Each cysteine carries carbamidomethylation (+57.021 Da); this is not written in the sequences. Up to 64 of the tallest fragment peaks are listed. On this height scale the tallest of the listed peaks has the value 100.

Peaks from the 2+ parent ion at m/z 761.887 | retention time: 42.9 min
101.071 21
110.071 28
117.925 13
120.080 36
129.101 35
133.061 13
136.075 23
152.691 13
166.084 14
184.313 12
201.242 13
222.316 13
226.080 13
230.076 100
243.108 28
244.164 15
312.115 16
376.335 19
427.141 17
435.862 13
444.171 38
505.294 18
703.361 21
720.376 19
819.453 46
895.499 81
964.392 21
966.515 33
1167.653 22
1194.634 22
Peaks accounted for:
m/z 505.294: y5
m/z 720.376: y7 +QS
m/z 819.453: y8 +V
m/z 966.515: y9 +F
m/z 1194.634: y11 +DL
m/z 230.076: b2 +DN
m/z 444.171: b4 +VD
m/z 129.101: y1-H2O
m/z 703.361: y7-NH3
m/z 312.115: b3-NH3
m/z 427.141: b4-NH3
m/z 101.071: imm. Q
m/z 120.080: imm. F
Top hit: DNVDLFVQSSLSAK
Assignment confidence: 90%
Competing matches: nothing close
Modified residues: none
Calculated monoisotopic mass: 1521.7675 Da
Matched intensity: 55%
Cleavages seen: 7 of 13
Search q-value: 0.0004
Protein: Protein MMS22-like (MMS22L, Q6ZRQ5)
Position in protein: 693-706
Species: Homo sapiens
Observed mass: 1521.759 Da

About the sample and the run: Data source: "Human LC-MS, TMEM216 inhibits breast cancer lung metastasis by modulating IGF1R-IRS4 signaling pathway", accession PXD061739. Biological source: Homo sapiens. The study examines how TMEM216 restrains breast cancer lung metastasis through IGF1R-IRS4 signaling. To find TMEM216-associated proteins, Flag-tagged TMEM216 was expressed in 293FT cells, affinity-purified, and the eluate was resolved by SDS-PAGE and analyzed by mass spectrometry. Only a single run is deposited. The sample: strain: 293FT; material: cells; genotype: Flag-TMEM216 expression; treatment: Flag pull-down, bait TMEM216; extract: anti-Flag affinity eluate, SDS-PAGE gel band. Proteins were proteolysed with trypsin. MS2 spectra: HCD, acquired on Q Exactive.